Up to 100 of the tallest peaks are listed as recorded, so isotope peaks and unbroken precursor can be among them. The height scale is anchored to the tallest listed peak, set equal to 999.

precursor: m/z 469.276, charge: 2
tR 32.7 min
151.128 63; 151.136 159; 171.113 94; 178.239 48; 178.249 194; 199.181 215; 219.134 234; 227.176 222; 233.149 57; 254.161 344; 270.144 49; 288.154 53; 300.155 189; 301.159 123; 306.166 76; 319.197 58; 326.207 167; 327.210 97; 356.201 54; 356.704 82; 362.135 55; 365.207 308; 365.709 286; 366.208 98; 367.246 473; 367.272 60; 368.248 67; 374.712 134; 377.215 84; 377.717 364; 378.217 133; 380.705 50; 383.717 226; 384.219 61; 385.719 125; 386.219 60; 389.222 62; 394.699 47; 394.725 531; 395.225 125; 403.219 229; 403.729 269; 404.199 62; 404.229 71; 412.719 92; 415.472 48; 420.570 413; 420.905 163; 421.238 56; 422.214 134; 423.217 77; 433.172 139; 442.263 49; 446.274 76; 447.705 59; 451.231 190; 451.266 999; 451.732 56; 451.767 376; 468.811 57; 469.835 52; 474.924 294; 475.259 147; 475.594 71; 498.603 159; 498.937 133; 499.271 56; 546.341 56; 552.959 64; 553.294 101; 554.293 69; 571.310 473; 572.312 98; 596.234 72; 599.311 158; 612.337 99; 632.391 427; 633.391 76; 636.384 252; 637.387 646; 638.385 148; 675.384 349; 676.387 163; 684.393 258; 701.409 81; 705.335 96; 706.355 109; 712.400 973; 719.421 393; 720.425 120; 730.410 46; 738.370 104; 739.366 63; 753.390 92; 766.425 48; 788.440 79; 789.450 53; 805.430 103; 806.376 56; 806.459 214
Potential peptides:
#1 RPLPPASSL: near certain
Mods: none
Chemical formula: C42H72N12O12
Theoretical neutral mass: 936.5393 Da
Share of listed intensity explained: 28%
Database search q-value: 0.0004
Order taken from the database: R1-P2, P4-A6
Fragment annotation:
- y2, 219.134
- b2, 254.161
- y3-H2O, 288.154
- y3, 306.166
- b3, 367.246
- b3 isotope, 368.248
- b8-H2O++, 394.725
- b8-H2O++ isotope, 395.225
- b8++, 403.729
- b8++ isotope, 404.229
- y6-H2O, 553.294
- y6-H2O isotope, 554.293
- y6, 571.310
- y6 isotope, 572.312
- b6, 632.391
- b6 isotope, 633.391
- y7, 684.393
- b7-H2O, 701.409
- b7, 719.421
- b7 isotope, 720.425
- b8-H2O, 788.440
- b8-H2O isotope, 789.450
- b8, 806.459

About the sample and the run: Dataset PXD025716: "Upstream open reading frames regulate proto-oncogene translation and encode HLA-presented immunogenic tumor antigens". The sample under study is from Homo sapiens. Sample details: material: CD34-enriched hematopoietic progenitor cells from mobilized blood; clinical group: benign (no hematological malignancy); extract: HLA class I peptides (W6/32 immunoaffinity); method: nano-LC-MS/MS, Orbitrap Fusion Lumos, CID, positive. The spectra come from peptides that were not subjected to protease digestion. Fragmentation = CID.